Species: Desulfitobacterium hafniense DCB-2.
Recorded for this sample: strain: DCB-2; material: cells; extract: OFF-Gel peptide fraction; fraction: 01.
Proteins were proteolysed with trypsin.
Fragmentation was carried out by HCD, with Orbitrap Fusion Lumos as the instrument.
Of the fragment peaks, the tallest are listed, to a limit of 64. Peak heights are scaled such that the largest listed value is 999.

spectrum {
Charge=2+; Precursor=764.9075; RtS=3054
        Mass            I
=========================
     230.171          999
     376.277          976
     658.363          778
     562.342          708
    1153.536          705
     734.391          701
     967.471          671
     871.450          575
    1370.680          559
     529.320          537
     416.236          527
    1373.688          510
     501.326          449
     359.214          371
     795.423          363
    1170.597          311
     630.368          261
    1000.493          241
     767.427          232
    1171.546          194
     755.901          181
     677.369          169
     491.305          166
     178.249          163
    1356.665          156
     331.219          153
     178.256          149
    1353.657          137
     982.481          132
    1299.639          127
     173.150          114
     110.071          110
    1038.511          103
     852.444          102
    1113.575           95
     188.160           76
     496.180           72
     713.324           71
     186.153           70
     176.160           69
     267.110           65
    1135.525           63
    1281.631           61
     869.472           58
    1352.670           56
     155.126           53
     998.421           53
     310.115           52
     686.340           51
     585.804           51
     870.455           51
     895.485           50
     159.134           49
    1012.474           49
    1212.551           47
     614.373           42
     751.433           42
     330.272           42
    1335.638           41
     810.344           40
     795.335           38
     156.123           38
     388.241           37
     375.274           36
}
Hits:
* [+229.1629]-EGIEHGDADK[+229.1629] (almost certain)
Molecular formula: C59[13C]8H107N15[15N]2O23
Precursor mass error: +4.6 ppm
Explained intensity: 76%
Bond coverage: 9 of 9
From protein: Metal-sensitive transcriptional repressor (Dhaf_0101, B8FY65)
Position in protein: 66-75
Species: Desulfitobacterium hafniense
Stretches of unproven order: none
Identified fragments: 230.171 intact tag, 376.277 y1, 658.363 b4, 562.342 y3, 1153.536 b9, 734.391 y5, 967.471 b7, 871.450 y6, 529.320 b3, 416.236 b2, 501.326 a3, 359.214 b1, 795.423 b5, 1170.597 y9, 630.368 a4, 1000.493 y7, 767.427 a5, 755.901 p-H2O^2+, 677.369 y4, 491.305 y2, 331.219 a1, 982.481 y7-H2O, 110.071 immonium H, 1038.511 b8, 852.444 b6, 1113.575 y8, 267.110 internal-EH, 1135.525 b9-H2O, 310.115 internal-HGD, 585.804 y9^2+, 388.241 a2